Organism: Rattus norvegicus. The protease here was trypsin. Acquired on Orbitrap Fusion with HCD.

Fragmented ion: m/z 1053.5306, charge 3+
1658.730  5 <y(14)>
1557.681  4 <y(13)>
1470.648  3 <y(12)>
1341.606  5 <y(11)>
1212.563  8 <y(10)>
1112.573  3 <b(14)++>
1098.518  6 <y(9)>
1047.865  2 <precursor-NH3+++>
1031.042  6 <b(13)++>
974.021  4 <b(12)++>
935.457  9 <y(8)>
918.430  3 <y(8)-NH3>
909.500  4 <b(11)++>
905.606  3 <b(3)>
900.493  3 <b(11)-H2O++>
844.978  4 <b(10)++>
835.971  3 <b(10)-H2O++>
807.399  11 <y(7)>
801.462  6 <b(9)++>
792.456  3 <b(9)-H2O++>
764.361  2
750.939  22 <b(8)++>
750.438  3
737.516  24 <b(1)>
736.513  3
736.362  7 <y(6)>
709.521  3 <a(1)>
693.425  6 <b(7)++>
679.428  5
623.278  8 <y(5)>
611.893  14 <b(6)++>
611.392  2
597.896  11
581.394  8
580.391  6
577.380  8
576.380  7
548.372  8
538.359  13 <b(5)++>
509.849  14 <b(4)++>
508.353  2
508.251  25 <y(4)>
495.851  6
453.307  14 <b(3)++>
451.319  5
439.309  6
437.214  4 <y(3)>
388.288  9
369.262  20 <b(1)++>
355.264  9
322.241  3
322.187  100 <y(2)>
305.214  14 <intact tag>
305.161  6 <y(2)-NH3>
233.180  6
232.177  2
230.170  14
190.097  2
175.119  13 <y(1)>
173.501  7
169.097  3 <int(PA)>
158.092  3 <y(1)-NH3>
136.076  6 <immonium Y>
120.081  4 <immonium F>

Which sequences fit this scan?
{"[+304.2071]-K[+304.2071]PALGFYDTSEENYQALDADFR": "99%"}

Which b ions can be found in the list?
b1, b3, b4, b5, b6, b7, b8, b9, b10, b11, b12, b13 and b14.

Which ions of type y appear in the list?
y1, y2, y3, y4, y5, y6, y7, y8, y9, y10, y11, y12, y13 and y14.